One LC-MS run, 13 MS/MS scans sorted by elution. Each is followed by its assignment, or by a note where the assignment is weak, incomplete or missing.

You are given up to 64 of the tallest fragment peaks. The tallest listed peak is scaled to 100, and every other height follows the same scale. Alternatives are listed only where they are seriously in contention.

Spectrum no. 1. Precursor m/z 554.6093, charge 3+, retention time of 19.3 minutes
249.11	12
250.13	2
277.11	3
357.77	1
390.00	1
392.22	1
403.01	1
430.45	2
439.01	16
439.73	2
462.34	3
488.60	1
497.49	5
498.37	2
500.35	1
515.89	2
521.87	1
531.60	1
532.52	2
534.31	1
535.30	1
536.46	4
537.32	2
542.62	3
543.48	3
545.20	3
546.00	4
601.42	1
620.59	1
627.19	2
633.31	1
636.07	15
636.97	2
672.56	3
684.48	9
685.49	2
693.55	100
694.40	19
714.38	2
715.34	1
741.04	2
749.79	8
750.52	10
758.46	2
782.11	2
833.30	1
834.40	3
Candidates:
- YLN(deam)GERVDHDTTIK (98%)
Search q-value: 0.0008; Source protein: Serine-protein kinase RsbW (rsbW, P17904); Organism: Bacillus subtilis
Labelled peaks:
m/z 693.55: y12^2+
m/z 636.07: y11^2+
m/z 249.11: a2
m/z 684.48: y12-H2O^2+
m/z 277.11: b2
m/z 462.34: y4
m/z 714.38: y6
m/z 715.34: y6 isotope

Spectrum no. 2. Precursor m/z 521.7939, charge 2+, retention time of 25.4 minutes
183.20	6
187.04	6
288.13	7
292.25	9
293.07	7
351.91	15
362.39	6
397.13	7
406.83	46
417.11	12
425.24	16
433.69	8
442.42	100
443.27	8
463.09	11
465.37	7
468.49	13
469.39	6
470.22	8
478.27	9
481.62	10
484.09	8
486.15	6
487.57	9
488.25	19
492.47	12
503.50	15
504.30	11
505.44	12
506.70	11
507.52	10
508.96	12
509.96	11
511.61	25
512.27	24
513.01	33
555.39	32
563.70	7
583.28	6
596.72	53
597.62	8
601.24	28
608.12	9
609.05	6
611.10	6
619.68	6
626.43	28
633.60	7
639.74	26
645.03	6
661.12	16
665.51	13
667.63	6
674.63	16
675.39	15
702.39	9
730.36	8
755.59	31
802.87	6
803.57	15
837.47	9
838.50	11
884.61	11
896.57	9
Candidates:
- SAEEAIPVVK (99%)
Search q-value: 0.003; Source protein: Transcriptional regulatory protein YvrH (yvrH, P94504); Organism: Bacillus subtilis
Labelled peaks:
m/z 442.42: y4
m/z 513.01: p-H2O^2+
m/z 555.39: y5
m/z 755.59: y7
m/z 601.24: b6
m/z 626.43: y6
m/z 488.25: b5
m/z 425.24: y4-NH3
m/z 417.11: b4
m/z 884.61: y8
m/z 896.57: b9
m/z 478.27: y9^2+
m/z 470.22: b5-H2O
m/z 443.27: y4 isotope
m/z 288.13: b3
m/z 583.28: b6-H2O

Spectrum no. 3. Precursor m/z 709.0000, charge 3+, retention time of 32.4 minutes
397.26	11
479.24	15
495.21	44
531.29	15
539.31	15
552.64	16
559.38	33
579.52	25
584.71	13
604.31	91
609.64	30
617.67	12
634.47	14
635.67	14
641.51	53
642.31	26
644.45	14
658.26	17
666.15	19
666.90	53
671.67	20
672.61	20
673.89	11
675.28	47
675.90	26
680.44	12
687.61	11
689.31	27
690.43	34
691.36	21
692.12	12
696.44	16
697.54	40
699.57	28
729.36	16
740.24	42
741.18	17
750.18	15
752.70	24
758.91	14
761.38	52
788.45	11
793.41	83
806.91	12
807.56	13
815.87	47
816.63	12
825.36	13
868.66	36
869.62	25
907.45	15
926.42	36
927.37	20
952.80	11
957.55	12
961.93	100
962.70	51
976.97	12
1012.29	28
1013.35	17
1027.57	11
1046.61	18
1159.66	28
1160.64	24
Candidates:
- HGYFVPQQFNNPSNPEIH (90%)
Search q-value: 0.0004; Source protein: Cysteine synthase (cysK, P37887); Organism: Bacillus subtilis
Labelled peaks:
m/z 604.31: b5
m/z 793.41: y7
m/z 666.90: b11^2+
m/z 761.38: y13^2+
m/z 815.87: b14^2+
m/z 495.21: y4
m/z 696.44: y6
m/z 907.45: y8
m/z 479.24: b8^2+
m/z 758.91: b13^2+
m/z 584.71: y10^2+
m/z 957.55: b8

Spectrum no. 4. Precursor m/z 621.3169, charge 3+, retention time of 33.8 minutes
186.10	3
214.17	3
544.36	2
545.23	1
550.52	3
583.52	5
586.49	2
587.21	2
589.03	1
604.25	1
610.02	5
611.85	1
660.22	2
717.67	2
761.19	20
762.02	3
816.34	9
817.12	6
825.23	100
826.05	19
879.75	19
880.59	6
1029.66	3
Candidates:
- NVQSDAAAVQEFDRLAK (90%)
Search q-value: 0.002; Source protein: Small ribosomal subunit protein bS6 (rpsF, P21468); Organism: Bacillus subtilis
Labelled peaks:
m/z 825.23: y15^2+
m/z 761.19: y14^2+
m/z 816.34: y15-H2O^2+ or y15-NH3^2+
m/z 583.52: y16^3+
m/z 550.52: y15^3+
m/z 186.10: a2
m/z 214.17: b2

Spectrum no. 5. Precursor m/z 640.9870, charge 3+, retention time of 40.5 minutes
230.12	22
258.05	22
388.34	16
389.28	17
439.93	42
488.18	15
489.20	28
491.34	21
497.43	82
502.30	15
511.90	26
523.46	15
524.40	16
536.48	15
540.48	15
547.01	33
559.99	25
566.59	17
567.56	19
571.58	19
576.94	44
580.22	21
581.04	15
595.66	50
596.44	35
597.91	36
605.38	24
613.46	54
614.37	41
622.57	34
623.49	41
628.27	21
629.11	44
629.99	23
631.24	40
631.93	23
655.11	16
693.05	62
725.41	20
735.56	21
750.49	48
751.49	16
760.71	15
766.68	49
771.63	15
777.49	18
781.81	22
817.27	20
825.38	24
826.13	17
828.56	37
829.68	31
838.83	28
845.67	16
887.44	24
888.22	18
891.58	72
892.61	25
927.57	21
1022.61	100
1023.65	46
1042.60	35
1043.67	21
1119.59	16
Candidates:
- ERDLVHQDVYEFLEK as its M+1 isotope (90%)
Source protein: Carboxylesterase (est, O32232); Organism: Bacillus subtilis
Labelled peaks:
m/z 497.43: b8^2+
m/z 693.05: b11^2+
m/z 613.46: b5
m/z 766.68: b12^2+
m/z 750.49: b6
m/z 439.93: b7^2+
m/z 828.56: y6
m/z 597.91: y14^3+
m/z 1042.60: y8
m/z 547.01: b9^2+
m/z 1043.67: y8 isotope
m/z 628.27: b10^2+
m/z 927.57: y7
m/z 389.28: y3
m/z 751.49: b6 isotope
m/z 760.71: y12^2+
m/z 536.48: y4

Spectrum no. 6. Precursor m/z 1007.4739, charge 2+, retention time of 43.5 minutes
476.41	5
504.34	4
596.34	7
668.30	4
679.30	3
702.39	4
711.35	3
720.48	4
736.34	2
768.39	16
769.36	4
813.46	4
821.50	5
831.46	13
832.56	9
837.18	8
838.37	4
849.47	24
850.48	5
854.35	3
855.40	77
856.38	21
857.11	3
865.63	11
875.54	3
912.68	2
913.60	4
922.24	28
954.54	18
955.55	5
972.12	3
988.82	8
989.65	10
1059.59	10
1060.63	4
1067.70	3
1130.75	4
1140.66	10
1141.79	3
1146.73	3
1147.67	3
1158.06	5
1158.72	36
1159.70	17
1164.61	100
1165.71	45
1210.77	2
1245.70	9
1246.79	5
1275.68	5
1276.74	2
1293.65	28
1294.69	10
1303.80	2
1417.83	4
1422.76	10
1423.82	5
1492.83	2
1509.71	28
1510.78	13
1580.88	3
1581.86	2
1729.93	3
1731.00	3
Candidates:
- GILGYSEEPLVSGDYN(deam)GNK as its M+1 isotope (75%)
- GILGYSEEPLVSGDYNGN(deam)K as its M+1 isotope (15%)
Source protein: Glyceraldehyde-3-phosphate dehydrogenase 1 (gapA, P09124); Organism: Bacillus subtilis
Labelled peaks, assuming the first:
m/z 1164.61: y11
m/z 855.40: y8
m/z 1165.71: y11 isotope
m/z 1158.72: b11
m/z 1293.65: y12
m/z 1509.71: y14
m/z 922.24: y17^2+
m/z 849.47: b8
m/z 856.38: y8 isotope
m/z 954.54: y9
m/z 1159.70: b11 isotope
m/z 768.39: y7
m/z 831.46: b8-H2O
m/z 1510.78: y14 isotope
m/z 865.63: y16^2+
m/z 1294.69: y12 isotope
m/z 1422.76: y13
m/z 1059.59: b10
m/z 1140.66: b11-H2O
m/z 1245.70: b12
m/z 832.56: b8-H2O isotope
m/z 596.34: y5
m/z 850.48: b8 isotope
m/z 476.41: a5
m/z 1246.79: b12 isotope
m/z 1423.82: y13 isotope
m/z 821.50: a8
m/z 1275.68: y12-H2O
m/z 955.55: y9 isotope
m/z 1060.63: b10 isotope
m/z 702.39: b7-H2O
m/z 1417.83: b14
m/z 504.34: b5
m/z 720.48: b7
m/z 769.36: y7 isotope
m/z 1130.75: a11
m/z 1147.67: y11-NH3
m/z 1731.00: y16 isotope
m/z 711.35: y6
m/z 1729.93: y16
m/z 1580.88: b15
m/z 1067.70: y10
m/z 1141.79: b11-H2O isotope
m/z 1146.73: y11-H2O
m/z 1581.86: b15 isotope
m/z 1276.74: y12-H2O isotope

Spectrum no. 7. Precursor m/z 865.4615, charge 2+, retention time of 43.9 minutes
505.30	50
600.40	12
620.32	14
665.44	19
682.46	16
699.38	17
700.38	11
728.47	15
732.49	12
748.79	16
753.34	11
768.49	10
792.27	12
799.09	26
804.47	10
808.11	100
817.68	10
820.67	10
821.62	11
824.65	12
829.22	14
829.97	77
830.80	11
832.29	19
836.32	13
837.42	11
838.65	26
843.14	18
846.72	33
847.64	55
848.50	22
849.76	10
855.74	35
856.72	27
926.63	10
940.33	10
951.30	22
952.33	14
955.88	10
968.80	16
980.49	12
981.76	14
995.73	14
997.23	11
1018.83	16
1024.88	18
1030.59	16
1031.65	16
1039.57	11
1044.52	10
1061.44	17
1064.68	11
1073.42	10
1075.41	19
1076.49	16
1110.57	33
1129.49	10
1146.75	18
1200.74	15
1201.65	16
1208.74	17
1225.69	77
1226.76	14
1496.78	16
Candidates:
- N(deam)GVEQGLARIADGTLSK (95%)
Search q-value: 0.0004; Source protein: Isochorismate synthase DhbC (dhbC, P45744); Organism: Bacillus subtilis
Labelled peaks:
m/z 808.11: y16^2+
m/z 1225.69: b12
m/z 505.30: y5
m/z 1110.57: b11
m/z 665.44: y13^2+
m/z 699.38: b7
m/z 1496.78: b15
m/z 1201.65: y12
m/z 682.46: b7-NH3
m/z 1226.76: b12 isotope
m/z 620.32: y6
m/z 1039.57: b10
m/z 753.34: b8-NH3
m/z 804.47: y8
m/z 926.63: b9

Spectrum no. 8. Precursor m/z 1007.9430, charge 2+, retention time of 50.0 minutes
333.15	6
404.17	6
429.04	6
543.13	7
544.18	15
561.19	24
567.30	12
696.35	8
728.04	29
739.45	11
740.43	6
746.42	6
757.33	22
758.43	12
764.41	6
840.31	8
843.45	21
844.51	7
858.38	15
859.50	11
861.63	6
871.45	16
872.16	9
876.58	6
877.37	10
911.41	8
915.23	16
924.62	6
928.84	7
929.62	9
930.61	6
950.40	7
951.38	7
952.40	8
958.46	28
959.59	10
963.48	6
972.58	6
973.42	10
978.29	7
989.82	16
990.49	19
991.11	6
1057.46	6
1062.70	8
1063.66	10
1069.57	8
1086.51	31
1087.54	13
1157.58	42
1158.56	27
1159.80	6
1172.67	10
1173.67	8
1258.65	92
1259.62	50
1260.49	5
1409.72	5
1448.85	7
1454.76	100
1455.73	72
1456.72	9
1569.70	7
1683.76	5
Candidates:
- WSN(deam)GDPVTAQDFEYAWK (95%)
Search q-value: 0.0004; Source protein: Oligopeptide-binding protein OppA (oppA, P24141); Organism: Bacillus subtilis
Labelled peaks:
m/z 1454.76: y12
m/z 1258.65: y10
m/z 1455.73: y12 isotope
m/z 1259.62: y10 isotope
m/z 1157.58: y9
m/z 1086.51: y8
m/z 728.04: y12^2+
m/z 958.46: y7
m/z 1158.56: y9 isotope
m/z 561.19: b5
m/z 757.33: b7
m/z 843.45: y6
m/z 915.23: y16^2+
m/z 871.45: y15^2+
m/z 858.38: b8
m/z 544.18: b5-NH3
m/z 1087.54: y8 isotope
m/z 567.30: y4
m/z 758.43: b7 isotope
m/z 739.45: b7-H2O
m/z 959.59: y7 isotope
m/z 696.35: y5
m/z 911.41: b9-H2O
m/z 840.31: b8-H2O
m/z 1069.57: y8-NH3
m/z 543.13: b5-H2O
m/z 844.51: y6 isotope
m/z 1569.70: y13
m/z 333.15: y2
m/z 429.04: b4-NH3
m/z 1057.46: b10
m/z 404.17: y3

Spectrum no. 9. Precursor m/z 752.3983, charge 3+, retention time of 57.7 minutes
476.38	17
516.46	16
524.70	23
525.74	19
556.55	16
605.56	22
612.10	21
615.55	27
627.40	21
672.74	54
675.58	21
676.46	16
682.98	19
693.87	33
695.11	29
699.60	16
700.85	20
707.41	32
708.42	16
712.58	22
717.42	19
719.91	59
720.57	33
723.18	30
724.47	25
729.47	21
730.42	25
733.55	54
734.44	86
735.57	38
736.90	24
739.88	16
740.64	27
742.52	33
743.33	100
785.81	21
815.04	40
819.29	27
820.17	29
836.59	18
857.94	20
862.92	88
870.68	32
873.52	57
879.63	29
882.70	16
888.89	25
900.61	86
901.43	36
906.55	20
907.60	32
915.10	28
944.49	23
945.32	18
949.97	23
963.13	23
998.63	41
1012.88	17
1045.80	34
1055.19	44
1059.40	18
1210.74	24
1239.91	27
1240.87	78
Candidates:
- VDLVAELNQEVTAEEVNAALK (90%)
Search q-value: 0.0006; Source protein: Glyceraldehyde-3-phosphate dehydrogenase 1 (gapA, P09124); Organism: Bacillus subtilis
Labelled peaks:
m/z 873.52: y8
m/z 1055.19: b20^2+
m/z 998.63: b19^2+
m/z 815.04: y15^2+
m/z 870.68: b16^2+
m/z 879.63: y16^2+
m/z 915.10: y17^2+
m/z 615.55: y6
m/z 1210.74: b11
m/z 944.49: y9
m/z 963.13: b18^2+
m/z 627.40: b6
m/z 682.98: b13-H2O^2+
m/z 556.55: b10^2+
m/z 516.46: y5

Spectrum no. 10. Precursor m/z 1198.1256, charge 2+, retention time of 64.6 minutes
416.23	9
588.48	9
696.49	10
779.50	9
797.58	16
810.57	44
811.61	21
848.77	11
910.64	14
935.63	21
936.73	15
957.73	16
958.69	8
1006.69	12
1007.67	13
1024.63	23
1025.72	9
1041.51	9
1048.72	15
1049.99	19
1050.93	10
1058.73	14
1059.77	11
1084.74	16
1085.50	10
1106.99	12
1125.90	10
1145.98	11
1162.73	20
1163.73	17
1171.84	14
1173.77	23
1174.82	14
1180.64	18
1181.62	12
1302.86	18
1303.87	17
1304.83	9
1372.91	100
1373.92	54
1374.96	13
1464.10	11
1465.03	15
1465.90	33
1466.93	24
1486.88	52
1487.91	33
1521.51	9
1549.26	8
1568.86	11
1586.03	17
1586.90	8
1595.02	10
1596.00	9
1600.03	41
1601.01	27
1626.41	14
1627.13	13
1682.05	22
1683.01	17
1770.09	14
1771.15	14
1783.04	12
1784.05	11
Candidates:
- ELGAELTSEYQ(deam)DTFPLAIGVLK (85%)
- other (15%)
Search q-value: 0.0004; Source protein: Hypoxanthine-guanine phosphoribosyltransferase (hprT, P37472); Organism: Bacillus subtilis
Labelled peaks:
m/z 810.57: y8
m/z 1465.90: y13
m/z 1466.93: y13 isotope
m/z 1173.77: y11
m/z 1682.05: y15
m/z 811.61: y8 isotope
m/z 1302.86: y12
m/z 1303.87: y12 isotope
m/z 1683.01: y15 isotope
m/z 957.73: y9
m/z 1048.72: y19^2+
m/z 1174.82: y11 isotope
m/z 1058.73: y10
m/z 1783.04: y16
m/z 1784.05: y16 isotope
m/z 1059.77: y10 isotope
m/z 1568.86: b14-NH3
m/z 1595.02: y14
m/z 696.49: b7-H2O
m/z 1596.00: y14 isotope
m/z 958.69: y9 isotope

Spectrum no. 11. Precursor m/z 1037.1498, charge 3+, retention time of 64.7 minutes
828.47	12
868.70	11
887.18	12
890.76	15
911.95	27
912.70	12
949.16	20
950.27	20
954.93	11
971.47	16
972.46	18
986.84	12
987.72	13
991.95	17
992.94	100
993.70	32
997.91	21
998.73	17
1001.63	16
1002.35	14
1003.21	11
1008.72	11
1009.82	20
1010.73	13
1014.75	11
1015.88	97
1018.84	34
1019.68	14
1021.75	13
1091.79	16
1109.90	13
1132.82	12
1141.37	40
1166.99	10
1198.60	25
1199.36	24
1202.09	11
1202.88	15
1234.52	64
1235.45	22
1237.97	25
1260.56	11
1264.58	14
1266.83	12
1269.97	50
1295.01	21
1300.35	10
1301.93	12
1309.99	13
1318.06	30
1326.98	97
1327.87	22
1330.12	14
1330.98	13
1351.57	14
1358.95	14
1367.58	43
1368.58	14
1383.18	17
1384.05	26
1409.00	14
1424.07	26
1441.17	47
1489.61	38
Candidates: not identified

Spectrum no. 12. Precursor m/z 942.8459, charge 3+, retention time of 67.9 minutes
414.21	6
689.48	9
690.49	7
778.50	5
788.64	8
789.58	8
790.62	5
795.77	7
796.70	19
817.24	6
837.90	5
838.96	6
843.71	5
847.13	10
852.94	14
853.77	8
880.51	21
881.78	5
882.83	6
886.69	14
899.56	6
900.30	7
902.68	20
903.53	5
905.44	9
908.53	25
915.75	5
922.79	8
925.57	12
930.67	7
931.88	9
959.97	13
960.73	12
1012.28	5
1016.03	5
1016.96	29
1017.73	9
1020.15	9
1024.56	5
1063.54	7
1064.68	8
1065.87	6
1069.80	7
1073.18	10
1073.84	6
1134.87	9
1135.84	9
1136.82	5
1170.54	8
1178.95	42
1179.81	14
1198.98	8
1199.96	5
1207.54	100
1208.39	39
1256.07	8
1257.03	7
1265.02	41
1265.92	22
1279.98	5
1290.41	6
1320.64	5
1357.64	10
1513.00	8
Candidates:
- IGQDGPNLLDVIRN(deam)GEAQFVINTLTK (85%)
- other (15%)
Source protein: Carbamoyl phosphate synthase pyrimidine-specific large chain (pyrAB, P25994); Organism: Bacillus subtilis
Labelled peaks:
m/z 1207.54: y22^2+
m/z 1178.95: y21^2+
m/z 1265.02: y23^2+
m/z 1016.96: y18^2+
m/z 908.53: b9
m/z 880.51: a9 or y24-H2O^3+
m/z 902.68: y16^2+
m/z 796.70: y14^2+
m/z 852.94: y15^2+
m/z 959.97: y17^2+
m/z 1073.18: y19^2+
m/z 1357.64: y25^2+
m/z 847.13: b16^2+
m/z 905.44: y25^3+
m/z 689.48: y6
m/z 1020.15: b19^2+
m/z 1134.87: y10
m/z 788.64: y7
m/z 1063.54: y9
m/z 1069.80: b20^2+
m/z 414.21: b4
m/z 882.83: b17^2+
m/z 1290.41: b24^2+
m/z 1320.64: y12
m/z 778.50: b8-NH3

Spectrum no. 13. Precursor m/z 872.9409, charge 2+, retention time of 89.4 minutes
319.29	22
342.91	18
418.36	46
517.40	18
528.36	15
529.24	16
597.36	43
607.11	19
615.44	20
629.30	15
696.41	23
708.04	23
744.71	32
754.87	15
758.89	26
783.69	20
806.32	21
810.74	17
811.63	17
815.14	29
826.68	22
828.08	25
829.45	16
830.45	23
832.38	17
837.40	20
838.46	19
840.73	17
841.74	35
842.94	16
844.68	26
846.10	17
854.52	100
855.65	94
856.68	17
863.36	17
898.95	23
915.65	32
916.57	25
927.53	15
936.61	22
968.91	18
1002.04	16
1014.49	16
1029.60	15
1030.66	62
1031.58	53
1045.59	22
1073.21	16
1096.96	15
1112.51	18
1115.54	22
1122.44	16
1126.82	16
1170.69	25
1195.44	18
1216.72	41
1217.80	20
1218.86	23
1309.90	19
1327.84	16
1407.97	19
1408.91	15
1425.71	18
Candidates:
- LDAEVSVDGNNLVVN(deam)GK as its M+1 isotope (70%)
- LDAEVSVDGN(deam)NLVVN(deam)GK (10%)
- LDAEVSVDGNN(deam)LVVN(deam)GK (10%)
Source protein: Glyceraldehyde-3-phosphate dehydrogenase 1 (gapA, P09124); Organism: Bacillus subtilis
Labelled peaks, assuming the first:
m/z 1030.66: y10
m/z 418.36: y4
m/z 597.36: b6-H2O
m/z 1216.72: y12
m/z 915.65: y9
m/z 744.71: y7
m/z 696.41: b7-H2O
m/z 319.29: y3
m/z 1217.80: y12 isotope
m/z 615.44: b6
m/z 517.40: y5
m/z 1425.71: b14
m/z 829.45: b8
m/z 528.36: b5

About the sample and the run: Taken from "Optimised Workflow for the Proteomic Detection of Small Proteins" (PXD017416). The sample material stems from Bacillus subtilis subsp. subtilis str. 168. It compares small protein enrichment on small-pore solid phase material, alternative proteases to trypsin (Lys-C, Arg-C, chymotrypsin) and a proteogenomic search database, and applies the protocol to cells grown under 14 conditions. Sample conditions: strain: 168 trp+; material: cells (intracellular proteins); extract: Lys-C digest; method: LTQ Orbitrap Elite, CID. Proteins were digested with trypsin. Note that fragmentation was by CID. Fragment m/z values are accurate only to about 0.5.